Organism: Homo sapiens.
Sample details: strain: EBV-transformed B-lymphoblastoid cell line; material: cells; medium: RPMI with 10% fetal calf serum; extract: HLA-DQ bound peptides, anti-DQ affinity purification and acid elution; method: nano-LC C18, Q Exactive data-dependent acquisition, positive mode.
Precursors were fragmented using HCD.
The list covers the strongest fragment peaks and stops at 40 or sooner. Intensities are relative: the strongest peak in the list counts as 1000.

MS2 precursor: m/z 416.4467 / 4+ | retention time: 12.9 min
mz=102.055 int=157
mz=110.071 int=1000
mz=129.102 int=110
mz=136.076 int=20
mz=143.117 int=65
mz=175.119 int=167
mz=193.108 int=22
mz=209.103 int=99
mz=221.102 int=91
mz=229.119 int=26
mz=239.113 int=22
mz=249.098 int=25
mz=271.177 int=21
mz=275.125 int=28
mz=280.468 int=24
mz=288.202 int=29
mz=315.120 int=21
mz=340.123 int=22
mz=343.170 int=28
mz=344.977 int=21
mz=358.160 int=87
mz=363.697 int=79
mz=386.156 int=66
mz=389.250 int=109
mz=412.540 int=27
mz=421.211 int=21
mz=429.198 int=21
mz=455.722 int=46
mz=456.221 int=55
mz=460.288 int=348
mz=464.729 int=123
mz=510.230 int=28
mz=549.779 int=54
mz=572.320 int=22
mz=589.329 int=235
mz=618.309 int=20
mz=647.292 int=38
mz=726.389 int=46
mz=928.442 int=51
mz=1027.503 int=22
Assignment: (+42.01)-M(+15.99)THHAVSDHEATLR
Probability correct: 0.99
Elemental formula: C68H107N23O24S
Precursor error: -0.2 ppm
Share of listed intensity explained: 80%
Observed mass: 1661.758 Da
Order not shown by the fragments: M1-H3, A5-V6
Peak annotations:
mz=102.055 int=157 imm E
mz=110.071 int=1000 imm H
mz=129.102 int=110 n/a
mz=136.076 int=20 n/a
mz=143.117 int=65 n/a
mz=175.119 int=167 y1
mz=193.108 int=22 n/a
mz=209.103 int=99 internal HA
mz=221.102 int=91 internal TH-H2O
mz=229.119 int=26 n/a
mz=239.113 int=22 internal TH
mz=249.098 int=25 n/a
mz=271.177 int=21 y2-NH3
mz=275.125 int=28 internal HH
mz=280.468 int=24 n/a
mz=288.202 int=29 y2
mz=315.120 int=21 n/a
mz=340.123 int=22 internal SDH
mz=343.170 int=28 n/a
mz=344.977 int=21 n/a
mz=358.160 int=87 n/a
mz=363.697 int=79 y6²⁺
mz=386.156 int=66 n/a
mz=389.250 int=109 y3
mz=412.540 int=27 y11³⁺
mz=421.211 int=21 y7²⁺
mz=429.198 int=21 n/a
mz=455.722 int=46 y8-H2O²⁺
mz=456.221 int=55 n/a
mz=460.288 int=348 y4
mz=464.729 int=123 y8²⁺
mz=510.230 int=28 n/a
mz=549.779 int=54 y10²⁺
mz=572.320 int=22 n/a
mz=589.329 int=235 y5
mz=618.309 int=20 y11²⁺
mz=647.292 int=38 n/a
mz=726.389 int=46 y6
mz=928.442 int=51 y8
mz=1027.503 int=22 n/a